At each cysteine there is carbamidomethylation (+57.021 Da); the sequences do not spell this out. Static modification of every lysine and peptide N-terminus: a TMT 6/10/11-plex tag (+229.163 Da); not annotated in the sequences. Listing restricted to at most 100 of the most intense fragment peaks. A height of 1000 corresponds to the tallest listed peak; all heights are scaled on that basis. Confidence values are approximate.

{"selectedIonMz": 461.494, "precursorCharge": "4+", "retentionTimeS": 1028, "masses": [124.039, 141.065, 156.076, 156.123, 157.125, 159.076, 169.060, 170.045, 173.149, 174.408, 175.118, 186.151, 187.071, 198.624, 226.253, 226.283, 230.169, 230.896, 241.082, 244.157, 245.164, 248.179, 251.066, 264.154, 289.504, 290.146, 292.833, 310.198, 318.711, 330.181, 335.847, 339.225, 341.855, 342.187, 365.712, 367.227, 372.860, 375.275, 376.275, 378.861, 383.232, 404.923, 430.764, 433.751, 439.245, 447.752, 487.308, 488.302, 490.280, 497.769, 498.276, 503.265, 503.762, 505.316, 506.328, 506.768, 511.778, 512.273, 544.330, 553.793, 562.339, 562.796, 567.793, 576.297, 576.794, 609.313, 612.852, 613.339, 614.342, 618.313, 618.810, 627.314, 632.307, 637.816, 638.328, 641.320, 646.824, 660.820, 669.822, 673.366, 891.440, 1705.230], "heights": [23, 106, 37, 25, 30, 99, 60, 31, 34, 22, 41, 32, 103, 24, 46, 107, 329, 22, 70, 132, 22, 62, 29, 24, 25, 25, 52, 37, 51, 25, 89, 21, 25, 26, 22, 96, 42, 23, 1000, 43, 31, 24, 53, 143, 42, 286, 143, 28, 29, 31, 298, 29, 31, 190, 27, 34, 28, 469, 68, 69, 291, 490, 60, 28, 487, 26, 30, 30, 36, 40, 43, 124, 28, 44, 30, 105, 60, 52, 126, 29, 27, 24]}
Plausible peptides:
#1 HLREEEEEGEK (prob. 0.99)
Modifications: only the fixed ones
Matched intensity: 60%
Protein: Coiled-coil domain-containing protein 12 (CCDC12, Q8WUD4)
Protein's organism: Homo sapiens
Residues the ladder does not order: L2-R3
Fragment assignments: 159.076 (internal EG-CO), 169.060 (internal EG-H2O), 187.071 (internal EG), 230.169 (whole tag), 244.157 (y2-H2O++), 310.198 (b3-NH3++), 318.711 (b3++), 341.855 (b6+++), 342.187 (b6+++ isotope), 367.227 (b1), 376.275 (y1), 383.232 (b4++), 439.245 (b5-NH3++), 447.752 (b5++), 487.308 (y2-H2O), 503.265 (b6-H2O++), 503.762 (b6-NH3++), 505.316 (y2), 512.273 (b6++), 544.330 (y3-H2O), 562.339 (y3), 567.793 (b7-H2O++), 576.794 (b7++), 632.307 (b8-H2O++), 641.320 (b8++), 660.820 (b9-H2O++), 669.822 (b9++), 673.366 (y4-H2O)

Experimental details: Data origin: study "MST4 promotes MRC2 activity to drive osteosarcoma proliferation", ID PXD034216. In terms of species, the sample is from Homo sapiens. The sample: strain: SaOS-2; material: osteosarcoma cells; tmt mix: MST4 overexpression and empty vector control, three replicates each. Cleavage enzyme: trypsin. Tandem mass spectra were obtained on Orbitrap Fusion by means of HCD fragmentation.